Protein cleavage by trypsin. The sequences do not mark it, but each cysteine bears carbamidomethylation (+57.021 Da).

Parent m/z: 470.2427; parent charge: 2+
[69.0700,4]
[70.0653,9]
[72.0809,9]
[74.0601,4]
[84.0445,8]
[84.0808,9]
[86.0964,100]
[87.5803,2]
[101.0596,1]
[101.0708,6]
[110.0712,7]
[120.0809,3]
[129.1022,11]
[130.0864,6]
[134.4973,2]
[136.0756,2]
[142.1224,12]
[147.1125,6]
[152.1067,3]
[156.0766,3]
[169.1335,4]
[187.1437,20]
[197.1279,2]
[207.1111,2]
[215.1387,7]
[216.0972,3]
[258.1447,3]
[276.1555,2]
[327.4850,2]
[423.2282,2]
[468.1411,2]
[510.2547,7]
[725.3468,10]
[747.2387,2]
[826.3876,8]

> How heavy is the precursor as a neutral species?
A neutral mass of 938.471 Da follows from (m/z − 1.00728) × 2.

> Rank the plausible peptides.
1. ITSQSFEK, probability 99%

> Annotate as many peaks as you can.
y1 147.1125
y2 276.1555
y3 423.2282
y4 510.2547
y6 725.3468
y7 826.3876
b2 215.1387
y1-H2O 129.1022
y1-NH3 130.0864
y2-H2O 258.1447
b2-H2O 197.1279
a2 187.1437
int SQ 216.0972
imm T 74.0601
imm E-H2O 84.0445
imm K-NH3 84.0808
imm L/I 86.0964
imm Q 101.0708
imm F 120.0809

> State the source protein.
Urease accessory protein UreH (ureH, Q09067, Helicobacter pylori), residues 77 to 84.

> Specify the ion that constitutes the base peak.
At m/z 86.0964 the ion is imm L/I, which denotes the immonium ion of leucine or isoleucine.